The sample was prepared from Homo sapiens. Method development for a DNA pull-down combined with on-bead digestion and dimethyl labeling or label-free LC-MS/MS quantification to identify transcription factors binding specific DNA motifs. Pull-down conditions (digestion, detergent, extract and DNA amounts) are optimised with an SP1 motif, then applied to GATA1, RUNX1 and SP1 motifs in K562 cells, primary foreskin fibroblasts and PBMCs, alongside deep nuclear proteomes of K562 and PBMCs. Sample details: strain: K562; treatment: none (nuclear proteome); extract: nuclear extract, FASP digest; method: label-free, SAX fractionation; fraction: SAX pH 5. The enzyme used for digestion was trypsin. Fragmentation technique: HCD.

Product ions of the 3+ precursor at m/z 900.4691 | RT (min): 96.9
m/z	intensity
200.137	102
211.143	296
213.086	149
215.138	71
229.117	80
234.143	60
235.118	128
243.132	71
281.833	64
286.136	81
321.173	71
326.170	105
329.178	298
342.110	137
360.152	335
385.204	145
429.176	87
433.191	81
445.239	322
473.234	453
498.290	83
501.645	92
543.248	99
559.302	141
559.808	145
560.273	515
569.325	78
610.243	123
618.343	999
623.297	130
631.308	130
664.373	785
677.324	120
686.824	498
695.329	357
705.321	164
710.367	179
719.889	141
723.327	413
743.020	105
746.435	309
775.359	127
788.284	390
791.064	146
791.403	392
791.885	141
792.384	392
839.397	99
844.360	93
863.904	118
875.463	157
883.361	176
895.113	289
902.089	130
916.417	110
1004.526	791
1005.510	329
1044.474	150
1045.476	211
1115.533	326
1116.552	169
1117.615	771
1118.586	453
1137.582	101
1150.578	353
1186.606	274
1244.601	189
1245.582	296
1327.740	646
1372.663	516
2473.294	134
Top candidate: AKEPHFEYIEQPIIEEKPSLSSK, 99%
Molecular formula: C123H191N29O39 | Monoisotopic mass: 2698.3854 Da | Precursor mass error: +0.0 ppm | Explained intensity: 48% | Protein match: E3 SUMO-protein ligase KIAA1586 (KIAA1586, Q9HCI6) | Neutral mass: 2698.385 Da
Assigned peaks: 234.143 y2, 321.173 y3, 618.343 y6, 746.435 y7, 875.463 y8, 1004.526 y9, 1117.615 y10, 559.302 y10(2+), 1327.740 y12, 664.373 y12(2+), 1137.582 y19(2+), 200.137 b2, 329.178 b3, 710.367 b6, 839.397 b7, 1115.533 b9, 1244.601 b10, 1372.663 b11, 686.824 b11(2+), 791.885 b13(2+), 719.889 y13-NH3(2+), 211.143 internal PI, 215.138 internal IE-CO, 235.118 internal PH, 243.132 internal IE, 385.204 internal PSLS, 559.808 y10(2+)+i